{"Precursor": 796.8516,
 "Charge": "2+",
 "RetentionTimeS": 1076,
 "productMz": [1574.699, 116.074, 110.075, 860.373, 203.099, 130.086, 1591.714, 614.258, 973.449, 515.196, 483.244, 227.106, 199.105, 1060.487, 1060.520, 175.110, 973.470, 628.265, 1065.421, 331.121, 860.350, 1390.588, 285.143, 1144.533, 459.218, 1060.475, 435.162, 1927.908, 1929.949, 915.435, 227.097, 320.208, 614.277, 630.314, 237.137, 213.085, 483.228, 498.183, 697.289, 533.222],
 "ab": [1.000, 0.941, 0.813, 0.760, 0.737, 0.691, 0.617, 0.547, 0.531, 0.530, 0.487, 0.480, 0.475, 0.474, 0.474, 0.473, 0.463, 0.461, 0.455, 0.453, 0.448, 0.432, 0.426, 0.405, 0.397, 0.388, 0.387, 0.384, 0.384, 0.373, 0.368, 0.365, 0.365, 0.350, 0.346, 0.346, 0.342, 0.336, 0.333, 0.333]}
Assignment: TTDNTSLDDFHVNGG, 90%
Molecular formula: C65H97N19O28 | Calculated mass: 1591.6750 Da | Precursor mass error: +8.5 ppm | Intensity explained: 28% | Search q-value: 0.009 | Source protein: Tumor necrosis factor ligand superfamily member 4 (TNFSF4, P23510) | Location: 154-168 | Observed mass: 1591.689 Da | Order not shown by the fragments: D3-T5, H11-G15
Assignments: 483.228 = y_5, 630.314 = y_6, 860.350 = y_8, 973.449 = y_9, 1060.475 = y_10, 1390.588 = y_13, 203.099 = b_2, 533.222 = b_5, 1144.533 = y_11-NH3, 515.196 = b_5-H2O, 175.110 = a_2, 331.121 = internal TDN

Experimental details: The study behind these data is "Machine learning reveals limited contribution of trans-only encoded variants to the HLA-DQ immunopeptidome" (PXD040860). The sample material stems from Homo sapiens. The sample: run type: fraction series; strain: IHW09063; material: HLA-homozygous B lymphoblastoid cells; medium: RPMI with 15% fetal bovine serum and sodium pyruvate; extract: HLA-DQ-bound peptides (SPVL3 antibody affinity eluate); fraction: RP-HPLC fraction 19. The spectra come from peptides that were not subjected to protease digestion. Note that the instrument was TripleTOF 5600.